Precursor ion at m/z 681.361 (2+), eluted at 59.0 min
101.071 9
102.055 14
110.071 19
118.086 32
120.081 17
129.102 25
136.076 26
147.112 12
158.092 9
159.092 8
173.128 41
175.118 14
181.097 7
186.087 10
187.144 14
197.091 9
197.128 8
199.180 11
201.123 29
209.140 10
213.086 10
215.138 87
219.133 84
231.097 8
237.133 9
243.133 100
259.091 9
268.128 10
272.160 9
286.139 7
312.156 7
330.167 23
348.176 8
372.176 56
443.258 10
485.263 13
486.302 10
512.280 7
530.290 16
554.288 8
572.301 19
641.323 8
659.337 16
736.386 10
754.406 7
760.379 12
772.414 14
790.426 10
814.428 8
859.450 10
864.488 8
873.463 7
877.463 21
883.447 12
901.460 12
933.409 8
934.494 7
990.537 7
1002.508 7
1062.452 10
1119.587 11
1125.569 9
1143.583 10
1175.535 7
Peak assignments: 118.09 -> y1 +V | 219.13 -> y2 +T | 348.18 -> y3 +E | 790.43 -> y6 +K(+114.04)SI | 877.46 -> y7 +S | 990.54 -> y8 +L | 1119.59 -> y9 +E | 243.13 -> b2 +LE | 372.18 -> b3 +E | 485.26 -> b4 +L | 814.43 -> b6 +SK(+114.04) | 901.46 -> b7 +S | 1143.58 -> b9 +IE | 201.12 -> y2-H2O | 330.17 -> y3-H2O | 772.41 -> y6-H2O | 859.45 -> y7-H2O | 554.29 -> b5-H2O | 883.45 -> b7-H2O | 1125.57 -> b9-H2O | 215.14 -> a2 | 873.46 -> a7 | 213.09 -> internal-ET-H2O | 231.10 -> internal-ET | 259.09 -> internal-EE | 443.26 -> internal-LSK(+114.04) | 530.29 -> internal-LSK(+114.04)S | 572.30 -> internal-ELSK(+114.04) | 102.06 -> immonium E
Ranking:
1. LEELSK(+114.04)SIETV [0.99]
Modifications: a diglycine remnant of ubiquitin on K6
Backbone bonds with an ion: 9 of 10
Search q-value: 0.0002
Precursor neutral mass: 1360.707 Da
Order not fixed by the main ion series: L1-E2

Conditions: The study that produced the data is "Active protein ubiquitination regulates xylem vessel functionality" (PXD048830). Sample origin: Arabidopsis thaliana. The sample: material: seedling; treatment: dexamethasone (DEX); dose: 10 uM; time: 6 h; medium: Murashige and Skoog medium; extract: ubiquitin remnant (K-ε-GG) peptide immunoprecipitation. The peptides result from digestion with trypsin. The peptide ions were fragmented by HCD; the mass spectrometer was Q Exactive Plus.